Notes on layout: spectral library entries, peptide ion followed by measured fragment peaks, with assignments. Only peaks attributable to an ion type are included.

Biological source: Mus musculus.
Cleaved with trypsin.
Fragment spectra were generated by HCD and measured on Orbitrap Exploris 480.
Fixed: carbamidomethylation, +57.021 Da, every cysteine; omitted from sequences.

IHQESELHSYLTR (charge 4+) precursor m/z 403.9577
Peak: 110.071 / 100 = immonium H; Peak: 136.076 / 62 = immonium Y; Peak: 158.092 / 7 = y1-NH3; Peak: 175.119 / 34 = y1; Peak: 223.155 / 10 = a2; Peak: 251.150 / 47 = b2;
Peak: 259.140 / 8 = y2-NH3; Peak: 266.124 / 8 = internal HQ; Peak: 276.166 / 28 = y2; Peak: 379.207 / 16 = b3; Peak: 379.701 / 13 = y6-H2O^2; Peak: 388.706 / 30 = y6^2;
Peak: 445.247 / 8 = y7^2; Peak: 500.764 / 10 = y8-H2O^2; Peak: 508.252 / 7 = b4; Peak: 552.316 / 19 = y4; Peak: 639.345 / 64 = y5; Peak: 776.408 / 12 = y6
Assignment confidence: near certain, 99%

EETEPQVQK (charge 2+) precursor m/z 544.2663
Peak: 129.102 / 35 = y1-H2O; Peak: 130.086 / 48 = y1-NH3; Peak: 147.113 / 30 = y1; Peak: 231.097 / 42 = a2; Peak: 241.082 / 19 = b2-H2O; Peak: 258.144 / 20 = y2-NH3;
Peak: 259.093 / 12 = b2; Peak: 275.170 / 12 = y2; Peak: 325.188 / 17 = internal PQV; Peak: 342.130 / 17 = b3-H2O; Peak: 374.239 / 22 = y3; Peak: 599.350 / 100 = y5;
Peak: 710.383 / 11 = y6-H2O; Peak: 829.440 / 15 = y7
Assignment confidence: near certain, 99%

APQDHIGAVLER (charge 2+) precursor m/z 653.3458
Peak: 110.071 / 46 = immonium H; Peak: 141.102 / 20 = a2; Peak: 175.119 / 32 = y1; Peak: 447.761 / 13 = y8^2; Peak: 549.241 / 17 = b5; Peak: 560.302 / 16 = y10-H2O^2;
Peak: 617.830 / 58 = y11^2; Peak: 644.371 / 100 = y6; Peak: 757.458 / 48 = y7; Peak: 894.515 / 42 = y8; Peak: 1009.541 / 41 = y9; Peak: 1137.603 / 21 = y10
Assignment confidence: near certain, 99%

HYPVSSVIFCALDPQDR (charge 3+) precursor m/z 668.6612
Peak: 110.071 / 21 = immonium H; Peak: 120.081 / 68 = immonium F; Peak: 133.043 / 12 = immonium C(cam); Peak: 136.076 / 30 = immonium Y; Peak: 175.119 / 24 = y1; Peak: 197.128 / 9 = internal PV;
Peak: 273.135 / 9 = a2; Peak: 301.128 / 16 = b2; Peak: 498.234 / 8 = y4-NH3; Peak: 515.257 / 100 = y4; Peak: 630.286 / 14 = y5; Peak: 653.304 / 12 = b6-H2O;
Peak: 671.319 / 9 = b6; Peak: 743.369 / 17 = y6; Peak: 752.374 / 15 = b7-H2O; Peak: 770.382 / 28 = b7; Peak: 814.402 / 20 = y7; Peak: 883.470 / 21 = b8;
Peak: 974.437 / 17 = y8; Peak: 1121.507 / 12 = y9
Assignment confidence: near certain, 99%

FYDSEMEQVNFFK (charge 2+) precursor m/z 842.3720
Peak: 120.081 / 100 = immonium F; Peak: 129.102 / 13 = y1-H2O; Peak: 130.086 / 8 = y1-NH3; Peak: 136.076 / 75 = immonium Y; Peak: 147.113 / 16 = y1; Peak: 258.108 / 7 = internal EQ;
Peak: 283.144 / 68 = a2; Peak: 294.181 / 17 = y2; Peak: 311.138 / 12 = b2; Peak: 314.098 / 7 = internal DSE-H2O; Peak: 332.109 / 7 = internal DSE; Peak: 426.165 / 12 = b3;
Peak: 441.251 / 12 = y3; Peak: 555.293 / 26 = y4; Peak: 654.361 / 13 = y5; Peak: 782.420 / 10 = y6; Peak: 911.462 / 12 = y7; Peak: 1042.502 / 14 = y8;
Peak: 1258.575 / 10 = y10; Peak: 1373.606 / 15 = y11
Assignment confidence: near certain, 99%